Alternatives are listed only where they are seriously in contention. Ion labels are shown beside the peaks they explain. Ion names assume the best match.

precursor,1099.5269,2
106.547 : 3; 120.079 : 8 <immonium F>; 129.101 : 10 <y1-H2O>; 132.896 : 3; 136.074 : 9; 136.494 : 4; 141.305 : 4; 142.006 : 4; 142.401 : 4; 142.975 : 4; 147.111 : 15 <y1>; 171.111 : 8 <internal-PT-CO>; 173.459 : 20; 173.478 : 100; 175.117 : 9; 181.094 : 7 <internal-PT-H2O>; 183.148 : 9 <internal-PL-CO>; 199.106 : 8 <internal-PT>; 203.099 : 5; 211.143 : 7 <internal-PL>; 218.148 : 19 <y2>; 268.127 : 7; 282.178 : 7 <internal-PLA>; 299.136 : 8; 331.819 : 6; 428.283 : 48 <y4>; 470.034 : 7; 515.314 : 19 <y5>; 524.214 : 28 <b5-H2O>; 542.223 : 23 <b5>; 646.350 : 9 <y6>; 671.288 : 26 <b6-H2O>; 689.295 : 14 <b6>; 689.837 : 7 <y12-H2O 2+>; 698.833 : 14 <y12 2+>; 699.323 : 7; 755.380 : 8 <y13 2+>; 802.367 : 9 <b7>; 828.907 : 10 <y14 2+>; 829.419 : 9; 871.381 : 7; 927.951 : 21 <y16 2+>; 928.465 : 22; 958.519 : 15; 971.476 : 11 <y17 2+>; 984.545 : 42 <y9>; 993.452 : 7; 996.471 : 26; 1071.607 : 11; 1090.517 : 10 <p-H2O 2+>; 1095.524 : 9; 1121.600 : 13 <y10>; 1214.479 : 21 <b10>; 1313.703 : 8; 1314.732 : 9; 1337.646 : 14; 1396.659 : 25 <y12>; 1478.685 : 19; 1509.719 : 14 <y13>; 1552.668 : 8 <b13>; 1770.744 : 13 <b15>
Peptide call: C(+39.99)ISPTFIC(+57.02)DHPQIMSPLAK
Estimated probability: 0.75
Alternative assignments: something unlisted (0.25)

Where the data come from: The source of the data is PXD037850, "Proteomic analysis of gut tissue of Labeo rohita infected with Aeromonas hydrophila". Sample origin: Labeo rohita. Proteomic comparison of intestine tissue of Labeo rohita (rohu) infected with Aeromonas hydrophila versus PBS-injected controls, sampled 48 hours after challenge. Label-free discovery proteomics on four pooled samples per group, with targeted SRM validation. Sample conditions: material: intestine tissue; treatment: vehicle (PBS injection); time: 48 hours post infection. Digestion enzyme: trypsin. Data were collected with HCD fragmentation on Orbitrap Fusion.